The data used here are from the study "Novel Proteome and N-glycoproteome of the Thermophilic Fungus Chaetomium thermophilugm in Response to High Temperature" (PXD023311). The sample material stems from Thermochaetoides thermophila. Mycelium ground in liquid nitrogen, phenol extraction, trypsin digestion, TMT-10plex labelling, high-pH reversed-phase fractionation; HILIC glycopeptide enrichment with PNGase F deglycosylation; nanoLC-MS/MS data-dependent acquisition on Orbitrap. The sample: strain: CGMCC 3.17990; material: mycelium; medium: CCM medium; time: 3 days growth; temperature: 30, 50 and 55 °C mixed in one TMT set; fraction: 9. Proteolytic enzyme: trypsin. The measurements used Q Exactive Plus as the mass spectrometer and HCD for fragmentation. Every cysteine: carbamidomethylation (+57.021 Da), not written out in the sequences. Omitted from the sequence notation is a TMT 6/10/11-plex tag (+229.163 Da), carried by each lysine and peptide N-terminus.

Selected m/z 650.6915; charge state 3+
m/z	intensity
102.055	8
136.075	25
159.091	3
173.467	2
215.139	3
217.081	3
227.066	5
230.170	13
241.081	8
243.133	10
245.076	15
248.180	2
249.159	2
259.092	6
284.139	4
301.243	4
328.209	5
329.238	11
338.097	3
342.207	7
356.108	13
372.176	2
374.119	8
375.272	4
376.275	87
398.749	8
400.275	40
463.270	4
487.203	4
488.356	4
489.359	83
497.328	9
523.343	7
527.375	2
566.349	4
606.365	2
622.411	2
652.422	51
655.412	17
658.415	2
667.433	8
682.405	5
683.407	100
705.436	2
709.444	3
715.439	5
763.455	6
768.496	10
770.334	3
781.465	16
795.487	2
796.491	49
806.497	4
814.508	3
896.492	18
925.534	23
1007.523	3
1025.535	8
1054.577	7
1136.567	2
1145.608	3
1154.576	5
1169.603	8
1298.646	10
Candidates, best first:
1) VAPWLEEDEYLK [0.99]
Molecular formula: C86[13C]8H142N16[15N]2O26 | Monoisotopic mass: 1949.0552 Da | Error: -1.3 ppm | From protein: SGNH hydrolase-type esterase domain-containing protein (CTHT_0024070, G0S548) | Protein's organism: Chaetomium thermophilum | Precursor neutral mass: 1949.053 Da | Stretches of unproven order: none
Interpreted peaks: y_1 = 376.275 | y_2 = 489.359 | y_3 = 652.422 | y_4 = 781.465 | y_5 = 896.492 | y_6 = 1025.535 | y_7 = 1154.576 | b_1 = 329.238 | b_2 = 400.275 | b_3 = 497.328 | b_4 = 683.407 | b_5 = 796.491 | b_6 = 925.534 | b_7 = 1054.577 | b_8 = 1169.603 | b_9 = 1298.646 | y_4-H2O = 763.455 | y_6-H2O = 1007.523 | y_7-H2O = 1136.567 | a_1 = 301.243 | a_4 = 655.412 | a_5 = 768.496 | int LE-CO = 215.139 | int ED-CO = 217.081 | int ED-H2O = 227.066 | int EE-H2O = 241.081 | int LE = 243.133 | int ED = 245.076 | int EE = 259.092 | int PW = 284.139 | int EED-H2O = 356.108 | int LEE = 372.176 | int EED = 374.119 | int LEED = 487.203 | int PWLEED = 770.334 | E immonium = 102.055 | Y immonium = 136.075 | W immonium = 159.091 | tag ion = 230.170